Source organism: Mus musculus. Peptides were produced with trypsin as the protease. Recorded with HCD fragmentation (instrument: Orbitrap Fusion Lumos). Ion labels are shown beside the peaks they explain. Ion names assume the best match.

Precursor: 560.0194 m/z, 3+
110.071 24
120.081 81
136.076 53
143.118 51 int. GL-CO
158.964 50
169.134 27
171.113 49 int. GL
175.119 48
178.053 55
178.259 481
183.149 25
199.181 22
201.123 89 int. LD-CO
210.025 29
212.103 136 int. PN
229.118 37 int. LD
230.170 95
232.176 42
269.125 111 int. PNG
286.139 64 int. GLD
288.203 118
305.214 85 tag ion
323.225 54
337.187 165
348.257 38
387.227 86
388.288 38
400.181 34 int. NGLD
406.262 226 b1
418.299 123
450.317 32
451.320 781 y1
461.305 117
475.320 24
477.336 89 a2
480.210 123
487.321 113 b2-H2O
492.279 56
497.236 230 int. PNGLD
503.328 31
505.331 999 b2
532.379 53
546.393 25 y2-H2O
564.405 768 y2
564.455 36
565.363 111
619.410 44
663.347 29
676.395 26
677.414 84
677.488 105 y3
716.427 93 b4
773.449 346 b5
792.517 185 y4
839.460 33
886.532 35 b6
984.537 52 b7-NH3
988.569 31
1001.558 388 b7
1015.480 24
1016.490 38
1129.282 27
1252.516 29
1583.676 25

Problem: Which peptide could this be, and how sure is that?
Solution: (tmtpro)-TVPNGLDILK(tmtpro)
Confidence in the match: 99%